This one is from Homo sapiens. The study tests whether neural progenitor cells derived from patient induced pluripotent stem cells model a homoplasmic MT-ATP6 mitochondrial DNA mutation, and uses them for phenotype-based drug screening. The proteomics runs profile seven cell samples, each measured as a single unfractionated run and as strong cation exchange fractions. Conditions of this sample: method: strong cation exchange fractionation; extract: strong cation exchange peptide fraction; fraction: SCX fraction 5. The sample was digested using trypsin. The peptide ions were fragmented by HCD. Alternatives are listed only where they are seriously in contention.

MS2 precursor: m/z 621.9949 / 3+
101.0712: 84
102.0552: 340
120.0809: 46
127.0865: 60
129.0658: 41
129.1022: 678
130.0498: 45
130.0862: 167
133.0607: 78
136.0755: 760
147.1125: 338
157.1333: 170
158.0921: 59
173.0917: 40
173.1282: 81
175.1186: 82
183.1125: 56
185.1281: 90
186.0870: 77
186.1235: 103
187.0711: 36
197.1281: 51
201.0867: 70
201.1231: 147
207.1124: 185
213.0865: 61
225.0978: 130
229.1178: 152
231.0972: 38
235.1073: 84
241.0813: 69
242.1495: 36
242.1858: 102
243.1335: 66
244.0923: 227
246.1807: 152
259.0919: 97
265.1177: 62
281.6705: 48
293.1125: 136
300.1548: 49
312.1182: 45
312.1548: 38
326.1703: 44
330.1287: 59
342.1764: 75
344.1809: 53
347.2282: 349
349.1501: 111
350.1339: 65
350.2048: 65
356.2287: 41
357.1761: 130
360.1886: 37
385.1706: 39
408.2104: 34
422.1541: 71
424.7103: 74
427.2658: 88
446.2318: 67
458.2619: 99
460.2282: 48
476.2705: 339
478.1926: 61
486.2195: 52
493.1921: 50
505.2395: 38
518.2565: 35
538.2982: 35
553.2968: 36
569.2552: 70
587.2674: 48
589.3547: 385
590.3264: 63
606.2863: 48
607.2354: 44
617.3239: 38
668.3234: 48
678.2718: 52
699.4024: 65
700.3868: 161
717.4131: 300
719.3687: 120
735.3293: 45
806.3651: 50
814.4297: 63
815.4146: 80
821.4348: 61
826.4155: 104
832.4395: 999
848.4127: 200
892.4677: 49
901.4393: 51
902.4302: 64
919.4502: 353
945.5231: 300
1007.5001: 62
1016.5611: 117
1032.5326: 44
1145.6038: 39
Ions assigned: 147.1125 (y1+) | 246.1807 (y2+) | 347.2282 (y3+) | 476.2705 (y4+) | 589.3547 (y5+) | 717.4131 (y6+) | 832.4395 (y7+) | 945.5231 (y8+) | 1016.5611 (y9+) | 1145.6038 (y10+) | 242.1858 (b2+) | 356.2287 (b3+) | 427.2658 (b4+) | 590.3264 (b5+) | 719.3687 (b6+) | 360.1886 (b6++) | 848.4127 (b7+) | 424.7103 (b7++) | 919.4502 (b8+) | 460.2282 (b8++) | 1032.5326 (b9+) | 129.1022 (y1-H2O+) | 130.0862 (y1-NH3+) | 458.2619 (y4-H2O+) | 699.4024 (y6-H2O+) | 700.3868 (y6-NH3+) | 350.2048 (y6-H2O++) | 814.4297 (y7-H2O+) | 815.4146 (y7-NH3+) | 408.2104 (y7-NH3++) | 901.4393 (b8-H2O+) | 902.4302 (b8-NH3+) | 157.1333 (internal AL-CO) | 158.0921 (internal NA-CO) | 173.0917 (internal EA-CO) | 173.1282 (internal TV-CO) | 183.1125 (internal TV-H2O) | 185.1281 (internal AL) | 186.0870 (internal NA) | 201.0867 (internal EA) | 201.1231 (internal TV) | 207.1124 (internal AY-CO) | 213.0865 (internal ET-H2O) | 229.1178 (internal LD) | 231.0972 (internal ET) | 235.1073 (internal AY) | 241.0813 (internal EE-H2O) | 242.1495 (internal QL) | 243.1335 (internal LE) | 244.0923 (internal DQ) | 259.0919 (internal EE) | 265.1177 (internal YE-CO) | 293.1125 (internal YE) | 300.1548 (internal ALD) | 312.1182 (internal EEA-H2O) | 326.1703 (internal LET-H2O) | 330.1287 (internal EEA) | 344.1809 (internal LET) | 349.1501 (internal NAY) | 357.1761 (internal LDQ) | 422.1541 (internal YEE) | 478.1926 (internal NAYE) | 486.2195 (internal DQLE) | 493.1921 (internal AYEE) | 101.0712 (imm. Q) | 102.0552 (imm. E) | 136.0755 (imm. Y)
Matches:
1. LKNAYEEALDQLETVK | firm
Chemical formula: C82H134N20O29; Calculated monoisotopic mass: 1862.9626 Da; Precursor error: +0.2 ppm; Species: Homo sapiens; Precursor neutral mass: 1862.963 Da